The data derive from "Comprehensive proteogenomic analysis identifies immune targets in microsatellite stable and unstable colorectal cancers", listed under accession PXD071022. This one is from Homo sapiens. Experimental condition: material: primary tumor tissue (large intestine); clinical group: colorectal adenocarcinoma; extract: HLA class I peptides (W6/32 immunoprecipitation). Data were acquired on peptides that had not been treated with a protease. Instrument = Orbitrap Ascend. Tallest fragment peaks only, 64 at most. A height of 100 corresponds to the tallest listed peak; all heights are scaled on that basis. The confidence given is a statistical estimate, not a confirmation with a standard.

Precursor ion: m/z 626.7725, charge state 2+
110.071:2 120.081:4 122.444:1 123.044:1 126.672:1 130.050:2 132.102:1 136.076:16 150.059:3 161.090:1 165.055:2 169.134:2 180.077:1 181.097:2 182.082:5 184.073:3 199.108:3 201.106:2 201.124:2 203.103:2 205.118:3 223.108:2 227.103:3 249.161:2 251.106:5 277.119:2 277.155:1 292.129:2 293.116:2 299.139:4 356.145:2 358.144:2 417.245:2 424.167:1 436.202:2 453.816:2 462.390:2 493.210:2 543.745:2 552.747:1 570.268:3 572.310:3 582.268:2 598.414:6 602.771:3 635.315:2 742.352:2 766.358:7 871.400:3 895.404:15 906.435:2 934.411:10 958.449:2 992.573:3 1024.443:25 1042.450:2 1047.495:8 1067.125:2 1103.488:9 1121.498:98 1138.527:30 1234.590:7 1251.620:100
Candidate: MPEEMRVETM (prob. 0.99)
Formula: C50H85N13O18S3
Precursor mass error: +0.5 ppm
Matched intensity: 39%
Backbone bonds with an ion: 7 of 9
From protein: Dynein axonemal light chain 4 (DNAL4, O96015)
Neutral mass: 1251.530 Da
Residues whose order the peaks leave open: R6-E8
Fragment assignments: 150.059 -> y1 | 201.106 -> a2 | 251.106 -> y2 | 356.145 -> internal-PEE | 358.144 -> b3 | 493.210 -> b8-NH3 2+ | 635.315 -> y5 | 742.352 -> internal-PEEMRV | 766.358 -> y6 | 895.404 -> y7 | 1024.443 -> y8 | 1103.488 -> b9 | 1121.498 -> y9